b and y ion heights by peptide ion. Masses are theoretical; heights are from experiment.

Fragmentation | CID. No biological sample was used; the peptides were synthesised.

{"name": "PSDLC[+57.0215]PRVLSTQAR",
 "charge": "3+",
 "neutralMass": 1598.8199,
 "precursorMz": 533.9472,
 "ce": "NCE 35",
 "moz": [185.092,300.119,413.203,463.232,514.304,519.774,562.294,573.234,594.319,650.861,708.375,751.891],
 "rel_int": [30,50,30,10,180,20,30,10,100,310,749,999],
 "ion": ["b2","b3","b4","b8²⁺","y9²⁺","b9²⁺","y5","b5","y10²⁺","y11²⁺","y12²⁺","y13²⁺"]}

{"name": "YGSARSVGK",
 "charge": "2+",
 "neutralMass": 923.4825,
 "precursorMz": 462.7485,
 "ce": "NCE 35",
 "moz": [147.113,204.134,221.092,268.135,303.203,308.124,309.190,352.706,361.185,379.161,381.217,390.235,535.262,546.336,617.373,622.294,704.405,721.363,761.426,778.384],
 "rel_int": [213,471,359,22,79,168,22,831,67,45,842,281,180,258,303,146,674,999,629,853],
 "ion": ["y1","y2","b2","b5²⁺","y3","b3","y6²⁺","y7²⁺","b7²⁺","b4","y8²⁺","y4","b5","y5","y6","b6","y7","b7","y8","b8"]}

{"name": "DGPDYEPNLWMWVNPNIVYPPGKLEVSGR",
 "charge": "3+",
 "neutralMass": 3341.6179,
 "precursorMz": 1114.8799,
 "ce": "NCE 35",
 "moz": [520.298,548.199,601.830,660.367,677.241,813.454,870.476,920.010,942.537,1001.421,1013.049,1039.589,1078.570,1171.609,1187.500,1202.653,1228.151,1285.173,1301.721,1318.541,1333.699,1398.678,1479.752,1504.620,1537.266,1603.689,1717.732],
 "rel_int": [50,20,20,20,80,70,130,70,20,40,180,110,190,210,30,40,40,30,30,20,999,230,60,10,20,20,20],
 "ion": ["y10²⁺","b5","y11²⁺","y6","b6","y15²⁺","y16²⁺","y17²⁺","y9","b9","y18²⁺","y10","y19²⁺","y20²⁺","b10","y11","y21²⁺","y22²⁺","y12","b11","y23²⁺","b24²⁺","y25²⁺","b12","y26²⁺","b13","b14"]}

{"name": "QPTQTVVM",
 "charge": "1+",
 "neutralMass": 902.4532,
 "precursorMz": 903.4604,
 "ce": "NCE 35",
 "moz": [327.166,455.225,556.273,577.301,655.341,678.349,754.409],
 "rel_int": [111,74,111,37,962,37,999],
 "ion": ["b3","b4","b5","y5","b6","y6","b7"]}

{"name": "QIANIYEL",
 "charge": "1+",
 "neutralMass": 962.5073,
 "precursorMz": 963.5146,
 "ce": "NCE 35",
 "moz": [424.208,427.230,540.314,651.335,703.377,722.372,832.420,835.456],
 "rel_int": [89,111,466,155,555,155,999,22],
 "ion": ["y3","b4","b5","y5","b6","y6","b7","y7"]}

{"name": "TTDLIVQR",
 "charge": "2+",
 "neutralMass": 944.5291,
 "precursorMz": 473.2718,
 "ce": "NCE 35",
 "moz": [175.119,203.103,303.178,318.130,372.224,402.246,422.748,431.214,515.330,544.298,628.414,643.366,743.441,771.425],
 "rel_int": [346,269,384,154,38,999,77,384,577,423,192,192,692,154],
 "ion": ["y1","b2","y2","b3","y6²⁺","y3","y7²⁺","b4","y4","b5","y5","b6","y6","b7"]}

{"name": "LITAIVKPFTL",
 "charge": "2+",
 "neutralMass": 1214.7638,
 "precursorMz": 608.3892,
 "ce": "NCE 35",
 "moz": [227.175,233.150,328.223,380.218,399.260,409.263,418.784,477.271,492.318,495.305,512.344,542.842,551.847,611.413,704.434,739.508,817.518,836.560,888.555,983.629,989.603,1084.677,1102.687],
 "rel_int": [170,60,80,20,240,30,10,490,60,230,629,290,150,60,999,280,410,20,160,110,589,120,30],
 "ion": ["b2","y2","b3","y3","b4","y7²⁺","b8²⁺","y4","b9²⁺","y9²⁺","b5","b10²⁺","y10²⁺","b6","y6","b7","y7","b8","y8","b9","y9","b10","y10"]}

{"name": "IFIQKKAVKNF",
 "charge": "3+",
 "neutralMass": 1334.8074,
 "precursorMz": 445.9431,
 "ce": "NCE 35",
 "moz": [166.086,261.160,280.129,353.716,379.750,408.224,417.763,481.793,507.293,528.850,538.335,578.330,585.872,611.869],
 "rel_int": [20,90,20,30,20,70,20,40,20,60,999,60,30,380],
 "ion": ["y1","b2","y2","y6²⁺","b6²⁺","y3","y7²⁺","y8²⁺","y4","b9²⁺","y9²⁺","y5","b10²⁺","y10²⁺"]}